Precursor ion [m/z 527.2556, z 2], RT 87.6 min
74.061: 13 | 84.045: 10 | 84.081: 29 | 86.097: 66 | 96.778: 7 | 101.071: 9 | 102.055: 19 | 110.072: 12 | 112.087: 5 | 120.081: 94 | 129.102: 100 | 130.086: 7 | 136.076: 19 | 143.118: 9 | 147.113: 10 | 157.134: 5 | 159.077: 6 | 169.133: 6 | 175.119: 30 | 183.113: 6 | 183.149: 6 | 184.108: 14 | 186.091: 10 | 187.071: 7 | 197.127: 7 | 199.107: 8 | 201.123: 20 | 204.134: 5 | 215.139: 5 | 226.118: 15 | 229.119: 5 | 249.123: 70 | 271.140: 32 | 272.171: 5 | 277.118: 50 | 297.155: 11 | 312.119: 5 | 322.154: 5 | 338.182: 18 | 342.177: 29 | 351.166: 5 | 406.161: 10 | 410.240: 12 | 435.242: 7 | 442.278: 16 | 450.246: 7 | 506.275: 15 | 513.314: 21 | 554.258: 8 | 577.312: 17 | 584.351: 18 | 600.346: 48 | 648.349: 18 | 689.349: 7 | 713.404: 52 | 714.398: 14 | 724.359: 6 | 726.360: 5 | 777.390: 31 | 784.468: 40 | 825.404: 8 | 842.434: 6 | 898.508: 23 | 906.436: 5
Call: FEEAAALM[Oxidation]R
Reliability: high
Modified residues: oxidation on M8 | Molecular formula: C45H72N12O15S | Mass error: +0.5 ppm | Share of listed intensity explained: 49% | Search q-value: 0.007 | Neutral mass: 1052.497 Da | Order not shown by the fragments: none
Assignments: {"E-H2O immonium": 84.045, "L/I immonium": 86.097, "E immonium": 102.055, "R-NH3 immonium": 112.087, "F immonium": 120.081, "y1": 175.119, "a2": 249.123, "b2": 277.118, "y2": 322.154, "b3": 406.161, "y3": 435.242, "y4-CH4SO": 442.278, "y4": 506.275, "y5-CH4SO": 513.314, "y5": 577.312, "y6-CH4SO": 584.351, "y6": 648.349, "y7-CH4SO": 713.404, "y7-CH4SO M+1": 714.398, "y7": 777.390, "y8-CH4SO": 842.434, "y8": 906.436}

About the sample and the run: Proteins were digested with trypsin. Precursors were fragmented using HCD; instrument: Q Exactive.